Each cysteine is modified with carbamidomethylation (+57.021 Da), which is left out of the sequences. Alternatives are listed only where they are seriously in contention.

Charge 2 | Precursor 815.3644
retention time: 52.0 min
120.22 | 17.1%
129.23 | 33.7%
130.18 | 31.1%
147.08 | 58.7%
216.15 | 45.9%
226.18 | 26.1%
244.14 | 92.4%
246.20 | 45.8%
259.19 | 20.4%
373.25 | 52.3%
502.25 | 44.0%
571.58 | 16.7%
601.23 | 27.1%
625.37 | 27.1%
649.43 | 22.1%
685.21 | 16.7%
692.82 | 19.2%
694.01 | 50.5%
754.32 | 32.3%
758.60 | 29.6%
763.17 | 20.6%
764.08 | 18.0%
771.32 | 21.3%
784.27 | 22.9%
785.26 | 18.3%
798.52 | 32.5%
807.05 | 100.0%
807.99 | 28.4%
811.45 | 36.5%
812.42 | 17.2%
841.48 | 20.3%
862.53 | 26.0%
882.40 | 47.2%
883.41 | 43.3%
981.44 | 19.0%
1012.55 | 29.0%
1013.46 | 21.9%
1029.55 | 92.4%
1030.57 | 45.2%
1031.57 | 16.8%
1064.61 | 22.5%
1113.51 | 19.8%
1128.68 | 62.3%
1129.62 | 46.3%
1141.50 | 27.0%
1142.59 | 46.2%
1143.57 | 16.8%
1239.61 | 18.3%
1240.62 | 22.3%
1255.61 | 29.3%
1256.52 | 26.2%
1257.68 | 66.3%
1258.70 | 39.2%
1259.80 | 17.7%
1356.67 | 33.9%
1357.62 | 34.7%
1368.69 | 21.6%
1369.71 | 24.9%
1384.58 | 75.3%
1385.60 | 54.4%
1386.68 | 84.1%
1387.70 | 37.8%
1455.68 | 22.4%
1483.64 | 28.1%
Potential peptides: none found
Observed mass: 1628.714 Da

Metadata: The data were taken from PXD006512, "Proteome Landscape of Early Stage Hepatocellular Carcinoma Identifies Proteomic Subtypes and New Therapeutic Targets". Organism(s): Homo sapiens. Proteomic profiling of tumor and paired non-tumor liver tissues from patients with early-stage hepatocellular carcinoma, used to define proteomic subtypes with different clinical outcomes and candidate therapeutic targets. Each sample was pre-fractionated and analysed label-free. The enzyme used for digestion was trypsin. The measurements used Orbitrap Fusion as the mass spectrometer and HCD for fragmentation. Fragment tolerance: 0.5 m/z.